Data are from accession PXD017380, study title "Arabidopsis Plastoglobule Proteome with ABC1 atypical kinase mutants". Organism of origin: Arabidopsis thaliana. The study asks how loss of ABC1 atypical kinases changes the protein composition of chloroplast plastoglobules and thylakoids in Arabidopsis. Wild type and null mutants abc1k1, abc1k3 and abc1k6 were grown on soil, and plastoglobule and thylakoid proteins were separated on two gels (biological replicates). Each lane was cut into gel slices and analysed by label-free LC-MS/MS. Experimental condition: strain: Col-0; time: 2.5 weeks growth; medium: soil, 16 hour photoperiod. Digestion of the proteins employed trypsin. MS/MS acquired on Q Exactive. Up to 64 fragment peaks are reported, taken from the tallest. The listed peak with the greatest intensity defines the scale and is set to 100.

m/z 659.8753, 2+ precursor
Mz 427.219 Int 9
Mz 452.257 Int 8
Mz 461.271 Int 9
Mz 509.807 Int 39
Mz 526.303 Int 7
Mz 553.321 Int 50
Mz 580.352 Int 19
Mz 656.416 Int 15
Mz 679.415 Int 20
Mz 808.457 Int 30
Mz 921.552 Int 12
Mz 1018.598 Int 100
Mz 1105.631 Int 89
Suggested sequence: NVSPIEVKFTGK (high, 99%)
Modified residues: none; Calculated monoisotopic mass: 1317.7293 Da; Matched intensity: 95%; Cleavages seen: 7 of 11; Neutral mass: 1317.736 Da; Order not shown by the fragments: N1-V2, F9-K12
Fragment assignments: [(427.22, "int. SPIE"), (452.26, "y4"), (461.27, "y8(2+)"), (509.81, "y9(2+)"), (553.32, "y10(2+)"), (580.35, "y5"), (679.42, "y6"), (808.46, "y7"), (921.55, "y8"), (1018.60, "y9"), (1105.63, "y10")]